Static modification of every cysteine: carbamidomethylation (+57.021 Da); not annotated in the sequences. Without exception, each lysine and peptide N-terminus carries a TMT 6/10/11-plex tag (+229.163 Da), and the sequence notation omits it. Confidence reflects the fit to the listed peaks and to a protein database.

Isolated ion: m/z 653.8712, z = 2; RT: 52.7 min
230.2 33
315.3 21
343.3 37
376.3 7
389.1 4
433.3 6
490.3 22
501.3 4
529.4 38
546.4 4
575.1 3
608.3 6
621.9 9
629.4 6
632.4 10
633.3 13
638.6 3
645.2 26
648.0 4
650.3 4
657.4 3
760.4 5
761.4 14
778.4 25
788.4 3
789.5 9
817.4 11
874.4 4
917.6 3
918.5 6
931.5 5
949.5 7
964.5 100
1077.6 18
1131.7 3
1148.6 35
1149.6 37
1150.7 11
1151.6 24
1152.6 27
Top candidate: IWQCGGK - secure
Chemical formula: C53[13C]8H97N13[15N]2O14S
Precursor error: +0.7 ppm
Share of listed intensity explained: 60%
Bond coverage: 6 of 6
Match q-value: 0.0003
Source protein: N-acetylgalactosaminyltransferase 7 (GALNT7, Q86SF2)
Residues: 423-429
Taxon: Homo sapiens
Measured neutral mass: 1305.728 Da
Order not shown by the fragments: none
Annotated peaks:
a1: 315.3
b1: 343.3
y1: 376.3
y2: 433.3
y3: 490.3
a2: 501.3
b2: 529.4
a3: 629.4
y4-H2O: 632.4
y4-NH3: 633.3
precursor-H2O^2: 645.2
y4: 650.3
b3: 657.4
y5-H2O: 760.4
y5-NH3: 761.4
y5: 778.4
a4: 789.5
b4: 817.4
b5: 874.4
b6: 931.5
y6: 964.5

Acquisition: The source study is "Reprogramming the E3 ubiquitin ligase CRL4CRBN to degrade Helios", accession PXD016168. The sample was sourced from Homo sapiens. Experimental condition: run type: fraction series; strain: Jurkat; material: cells; health: T-cell acute lymphoblastic leukemia cell line; time: 4 hours; tmt channels: vehicle (DMSO) x3, ALV1 1 µM, ALV2 1 µM; fraction: 3. Enzyme used for proteolysis: trypsin. Instrument: Orbitrap Fusion Lumos; fragmentation: CID. Low-resolution MS/MS; allow 0.5 m/z on fragment masses.